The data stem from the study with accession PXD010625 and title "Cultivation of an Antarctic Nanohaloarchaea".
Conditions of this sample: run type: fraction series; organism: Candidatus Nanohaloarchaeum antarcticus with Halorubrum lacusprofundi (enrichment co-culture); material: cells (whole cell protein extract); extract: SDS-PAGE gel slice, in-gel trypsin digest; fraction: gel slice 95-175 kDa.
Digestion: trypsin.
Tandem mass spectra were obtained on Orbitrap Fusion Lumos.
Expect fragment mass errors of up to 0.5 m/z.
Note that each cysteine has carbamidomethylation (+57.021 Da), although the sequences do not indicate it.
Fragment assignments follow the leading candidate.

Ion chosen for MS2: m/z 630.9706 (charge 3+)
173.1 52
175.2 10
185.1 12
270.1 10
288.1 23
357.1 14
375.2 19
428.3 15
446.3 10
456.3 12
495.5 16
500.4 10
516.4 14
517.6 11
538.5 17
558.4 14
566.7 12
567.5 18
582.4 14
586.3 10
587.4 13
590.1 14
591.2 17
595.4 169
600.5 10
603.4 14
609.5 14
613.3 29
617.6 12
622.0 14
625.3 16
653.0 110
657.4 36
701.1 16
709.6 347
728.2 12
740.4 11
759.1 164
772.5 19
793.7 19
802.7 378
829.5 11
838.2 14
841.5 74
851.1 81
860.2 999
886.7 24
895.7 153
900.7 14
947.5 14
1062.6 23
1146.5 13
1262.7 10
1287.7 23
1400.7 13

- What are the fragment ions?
  173.1 -> b2; 288.1 -> b3; 595.4 -> y9++; 653.0 -> y10++; 657.4 -> y5; 709.6 -> y11++; 759.1 -> y12++; 802.7 -> y13++; 851.1 -> y14-H2O++; 860.2 -> y14++; 886.7 -> y15-H2O++; 895.7 -> y15++; 1287.7 -> y10-NH3

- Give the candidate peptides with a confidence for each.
  1. TADSVIDNFRDVYYGR: confident

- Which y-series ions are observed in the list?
  y5, y9, y10, y11, y12, y13, y14 and y15.

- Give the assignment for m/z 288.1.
  m/z 288.1 represents b3, namely the first 3 residues (TAD), charge 1+.